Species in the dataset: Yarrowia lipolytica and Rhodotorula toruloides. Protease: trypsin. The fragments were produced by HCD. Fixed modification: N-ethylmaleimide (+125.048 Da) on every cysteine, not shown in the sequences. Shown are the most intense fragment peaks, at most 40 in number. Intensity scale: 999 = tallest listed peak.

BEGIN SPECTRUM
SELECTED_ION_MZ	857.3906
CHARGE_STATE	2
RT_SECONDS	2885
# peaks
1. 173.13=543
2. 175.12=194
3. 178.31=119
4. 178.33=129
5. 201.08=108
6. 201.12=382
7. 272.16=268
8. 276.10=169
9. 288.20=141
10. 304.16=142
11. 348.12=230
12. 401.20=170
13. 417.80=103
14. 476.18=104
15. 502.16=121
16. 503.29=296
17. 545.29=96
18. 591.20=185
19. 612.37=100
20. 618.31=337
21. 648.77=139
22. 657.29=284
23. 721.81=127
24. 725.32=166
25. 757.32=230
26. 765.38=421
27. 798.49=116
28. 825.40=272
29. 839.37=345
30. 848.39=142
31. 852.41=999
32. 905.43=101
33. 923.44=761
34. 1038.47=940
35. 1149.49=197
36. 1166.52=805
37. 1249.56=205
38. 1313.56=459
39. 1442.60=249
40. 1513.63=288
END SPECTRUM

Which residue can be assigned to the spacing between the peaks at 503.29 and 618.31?
The separation is 115.02, consistent with aspartate (D) at residue mass 115.03.

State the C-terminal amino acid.
R, that is, arginine.

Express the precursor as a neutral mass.
The expression (m/z − 1.00728) × 2 evaluates to 1712.767 Da.

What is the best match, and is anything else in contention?
1. SIAEM[Oxidation]QDASFDNTLR: almost certain, 99%

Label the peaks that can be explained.
173.13 → a2
175.12 → y1
201.08 → int AE
201.12 → b2
272.16 → b3
276.10 → int M[Oxidation]Q
288.20 → y2
348.12 → int AEM[Oxidation]
401.20 → b4
476.18 → int AEM[Oxidation]Q
503.29 → y4
618.31 → y5
648.77 → y11-NH3++
657.29 → y11++
721.81 → y12++
725.32 → y13-CH4SO++
757.32 → y13++
765.38 → y6
848.39 → prec-H2O++
852.41 → y7
905.43 → y8-H2O
923.44 → y8
1038.47 → y9
1149.49 → y10-NH3
1166.52 → y10
1249.56 → y11-CH4SO
1313.56 → y11
1442.60 → y12
1513.63 → y13

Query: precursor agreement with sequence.
The calculated value is m/z 857.3911, and the resulting error is -0.5 ppm.

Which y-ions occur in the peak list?
y1, y2, y4, y5, y6, y7, y8, y9, y10, y11, y12 and y13.

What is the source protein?
Inosine-5'-monophosphate dehydrogenase (FGENESH: predicted gene_1.27, A0A0K3CAJ2, Rhodotorula toruloides), residues 492 to 506; number of other genes with the same peptide: 3.